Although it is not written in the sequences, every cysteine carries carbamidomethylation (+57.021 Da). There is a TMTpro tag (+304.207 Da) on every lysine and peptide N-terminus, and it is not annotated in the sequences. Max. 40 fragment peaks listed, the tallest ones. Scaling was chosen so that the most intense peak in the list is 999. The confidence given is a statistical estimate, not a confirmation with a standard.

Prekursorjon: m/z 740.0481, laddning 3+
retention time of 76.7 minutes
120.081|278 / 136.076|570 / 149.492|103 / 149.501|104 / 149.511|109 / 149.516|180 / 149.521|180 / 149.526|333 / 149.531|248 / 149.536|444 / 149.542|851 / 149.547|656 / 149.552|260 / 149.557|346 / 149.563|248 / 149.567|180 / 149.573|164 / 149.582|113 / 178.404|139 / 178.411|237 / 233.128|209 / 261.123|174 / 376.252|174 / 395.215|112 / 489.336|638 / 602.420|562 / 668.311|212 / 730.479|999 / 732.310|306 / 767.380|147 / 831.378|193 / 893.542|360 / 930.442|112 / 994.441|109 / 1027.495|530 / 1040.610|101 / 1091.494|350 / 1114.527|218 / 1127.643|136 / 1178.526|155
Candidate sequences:
#1 ALIQYFSPYVSADM(ox)HR, 99%
Elemental formula: C95[13C]7H153N23[15N]2O28S
Explained intensity: 58%
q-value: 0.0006
Taxon: Homo sapiens
Observed mass: 2217.122 Da
Stretches of unproven order: S11-R16
Peaks accounted for:
y6 732.31
y7 +V 831.38
y8 +Y 994.44
y9 +P 1091.49
y10 +S 1178.53
b1 +A 376.25
b2 +L 489.34
b3 +I 602.42
b4 +Q 730.48
b5 +Y 893.54
b6 +F 1040.61
b7 +S 1127.64
y3-CH4SO 395.22
y6-CH4SO 668.31
y7-CH4SO 767.38
y8-CH4SO 930.44
y9-CH4SO 1027.50
y10-CH4SO 1114.53
internal PY-CO 233.13
internal PY 261.12
immonium F 120.08
immonium Y 136.08

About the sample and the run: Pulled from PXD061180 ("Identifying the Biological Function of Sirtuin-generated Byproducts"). Sample organism: Homo sapiens. Sample details: strain: HCT116; material: cell lysate; extract: soluble fraction after 48-58 °C heat gradient; multiplexed treatments: water control, O-acetyl-ADP-ribose, ADP-ribose, nicotinamide, NAD, AMP (1 mM each). Protease for the digest: trypsin. Measured on Orbitrap Fusion Lumos (HCD).